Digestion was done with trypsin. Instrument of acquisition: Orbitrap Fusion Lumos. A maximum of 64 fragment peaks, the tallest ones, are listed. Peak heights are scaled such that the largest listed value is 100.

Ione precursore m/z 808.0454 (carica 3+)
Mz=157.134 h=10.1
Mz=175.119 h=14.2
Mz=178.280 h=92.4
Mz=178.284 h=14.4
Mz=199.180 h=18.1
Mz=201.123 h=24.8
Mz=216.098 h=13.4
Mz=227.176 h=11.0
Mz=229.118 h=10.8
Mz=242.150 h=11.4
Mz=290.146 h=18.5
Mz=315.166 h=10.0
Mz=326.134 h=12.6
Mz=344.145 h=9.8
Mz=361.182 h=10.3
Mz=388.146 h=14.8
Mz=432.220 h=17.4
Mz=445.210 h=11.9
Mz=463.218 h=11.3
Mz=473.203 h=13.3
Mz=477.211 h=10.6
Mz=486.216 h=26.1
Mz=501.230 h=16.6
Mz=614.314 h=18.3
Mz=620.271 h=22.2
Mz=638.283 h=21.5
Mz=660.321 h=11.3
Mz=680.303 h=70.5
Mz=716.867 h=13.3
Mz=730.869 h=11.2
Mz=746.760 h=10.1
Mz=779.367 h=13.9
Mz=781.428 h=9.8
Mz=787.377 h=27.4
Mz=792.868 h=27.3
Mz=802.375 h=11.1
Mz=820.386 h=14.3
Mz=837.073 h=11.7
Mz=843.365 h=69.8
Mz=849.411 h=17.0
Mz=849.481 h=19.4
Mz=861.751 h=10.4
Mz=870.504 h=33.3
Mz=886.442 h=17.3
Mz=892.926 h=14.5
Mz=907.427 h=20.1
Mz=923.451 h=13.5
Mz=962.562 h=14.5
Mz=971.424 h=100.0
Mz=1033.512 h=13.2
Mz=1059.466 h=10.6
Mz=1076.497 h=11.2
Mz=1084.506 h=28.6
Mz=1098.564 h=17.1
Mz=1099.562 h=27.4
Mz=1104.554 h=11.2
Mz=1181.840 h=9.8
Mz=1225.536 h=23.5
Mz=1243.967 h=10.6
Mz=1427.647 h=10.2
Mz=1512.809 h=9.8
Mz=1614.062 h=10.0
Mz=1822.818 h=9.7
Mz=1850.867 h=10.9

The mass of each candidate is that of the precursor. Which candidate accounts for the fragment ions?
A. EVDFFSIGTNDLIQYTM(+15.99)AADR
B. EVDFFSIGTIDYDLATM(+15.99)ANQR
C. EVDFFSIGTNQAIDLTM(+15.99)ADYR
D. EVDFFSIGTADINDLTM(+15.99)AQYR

Answer: A, EVDFFSIGTNDLIQYTM(+15.99)AADR.

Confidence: 99%
Fragment annotation:
* 971.424 = y8+
* 680.303 = y6+
* 843.365 = y7+
* 1084.506 = y9+
* 792.868 = y14++
* 486.216 = y8++
* 201.123 = a2+
* 1225.536 = b11+
* 620.271 = b5-H2O+
* 638.283 = b5+
* 907.427 = y8-CH4SO+
* 290.146 = y2+
* 199.180 = LI-CO internal
* 432.220 = y4+
* 849.411 = y15++
* 388.146 = GTND internal
* 892.926 = y16++
* 820.386 = b7-H2O+
* 175.119 = y1+
* 779.367 = y7-CH4SO+
* 216.098 = TN internal
* 473.203 = b4-H2O+
* 326.134 = b3-H2O+
* 242.150 = IQ internal
* 802.375 = precursor-NH3+++
* 227.176 = LI internal
* 229.118 = b2+
* 477.211 = y8-H2O++
* 361.182 = y3+
* 344.145 = b3+